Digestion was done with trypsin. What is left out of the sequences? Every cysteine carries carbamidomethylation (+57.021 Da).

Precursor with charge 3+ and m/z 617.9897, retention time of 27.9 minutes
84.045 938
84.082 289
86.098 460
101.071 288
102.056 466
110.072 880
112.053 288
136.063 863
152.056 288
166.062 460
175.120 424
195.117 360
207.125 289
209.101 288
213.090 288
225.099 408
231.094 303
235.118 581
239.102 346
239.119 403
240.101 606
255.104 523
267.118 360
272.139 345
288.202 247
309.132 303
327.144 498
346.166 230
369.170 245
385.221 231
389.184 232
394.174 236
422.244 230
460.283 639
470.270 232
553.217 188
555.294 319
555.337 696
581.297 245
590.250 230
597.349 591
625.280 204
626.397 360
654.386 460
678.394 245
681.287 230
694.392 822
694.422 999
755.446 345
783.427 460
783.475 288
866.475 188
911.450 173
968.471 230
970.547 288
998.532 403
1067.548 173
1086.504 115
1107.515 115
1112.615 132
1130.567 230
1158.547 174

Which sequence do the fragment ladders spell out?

At charge 3+, a precursor m/z of 617.9897 gives a neutral mass of 1850.947 Da.

y ions, from the C-terminus, starting at water plus a proton (19.018):
y1 175.120: +156.102 = R
y2 288.202: +113.082 = L/I
y4 460.283: +172.081 = a gap that fits A + T (order open)
y5 597.349: +137.066 = H
y6 694.392: +97.043 = P
y8 911.450: +217.058 = a gap that fits C(+57.02) + G (order open)
y9 968.471: +57.021 = G
Final y -> MH+: 883.48 = a stretch of undetermined residues

b ladder from the N-terminus, baseline proton = 1.007:
b2 272.139: +271.132 = a gap that fits D + R (order open)
b3 385.221: +113.082 = L/I
b5 555.337: +170.116 = a gap that fits A + V, or G + L/I (order open)
b6 654.386: +99.049 = V
b7 783.427: +129.041 = E
b ion 998.532: +215.105 = a gap that fits N + T, or Q + S (order open)
b ion 1158.547: +160.015 = C(+57.02)

Given the precursor mass, the b ion at 783.427 and the y ion at 968.471 break bonds that are 101.06 apart: T
Given the precursor mass, the b ion at 998.532 and the y ion at 911.450 break bonds that are 57.02 apart: G

Reading, N- to C-terminus: [gap 271.132]L[gap 170.116]VETGGCPH[gap 172.081]LR (unresolved stretches are given as masses). Read L as L or I.

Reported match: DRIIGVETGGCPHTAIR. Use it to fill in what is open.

The gap of 271.132 is DR, calculated 271.128.
The gap of 170.116 is IG, calculated 170.106.
The gap of 172.081 is TA, calculated 172.085.
Its calculated mass is 1850.942 Da, and the precursor gives 1850.947.

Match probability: 99%
Ion assignments: 84.045 [imm. E-H2O]; 86.098 [imm. L/I]; 102.056 [imm. E]; 110.072 [imm. H]; 175.120 [y1]; 255.104 [b2-NH3]; 272.139 [b2]; 288.202 [y2]; 385.221 [b3]; 460.283 [y4]; 555.337 [b5]; 597.349 [y5]; 626.397 [a6]; 654.386 [b6]; 694.392 [y6]; 755.446 [a7]; 783.427 [b7]; 866.475 [b8-H2O]; 911.450 [y8]; 968.471 [y9]; 998.532 [b10]; 1130.567 [a11]; 1158.547 [b11]